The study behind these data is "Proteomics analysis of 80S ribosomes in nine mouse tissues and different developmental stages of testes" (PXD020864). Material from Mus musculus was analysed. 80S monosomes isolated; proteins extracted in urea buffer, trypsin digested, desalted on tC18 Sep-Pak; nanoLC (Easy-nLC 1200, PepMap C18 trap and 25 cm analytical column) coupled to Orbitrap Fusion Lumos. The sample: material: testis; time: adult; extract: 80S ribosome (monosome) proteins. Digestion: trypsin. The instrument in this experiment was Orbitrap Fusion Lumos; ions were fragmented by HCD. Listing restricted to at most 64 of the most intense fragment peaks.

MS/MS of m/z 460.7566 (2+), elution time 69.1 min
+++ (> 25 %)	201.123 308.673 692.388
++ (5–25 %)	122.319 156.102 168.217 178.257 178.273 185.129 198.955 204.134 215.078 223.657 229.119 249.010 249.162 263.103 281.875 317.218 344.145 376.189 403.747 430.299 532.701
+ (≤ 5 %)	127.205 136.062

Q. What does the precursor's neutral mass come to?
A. From (m/z − 1.00728) × 2 we get 919.499 Da.

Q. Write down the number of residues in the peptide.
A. Its length is 8 residues.

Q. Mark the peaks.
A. 204.13 [y2 +GK], 317.22 [y3 +I], 430.30 [y4 +L], 692.39 [y6 +DF], 229.12 [b2 +DI], 344.15 [b3 +D], 201.12 [a2], 263.10 [internal-DF], 376.19 [internal-IDF]

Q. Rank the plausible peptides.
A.
1) DIDFLIGK (firm, 99%)

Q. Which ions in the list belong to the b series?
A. b2 and b3.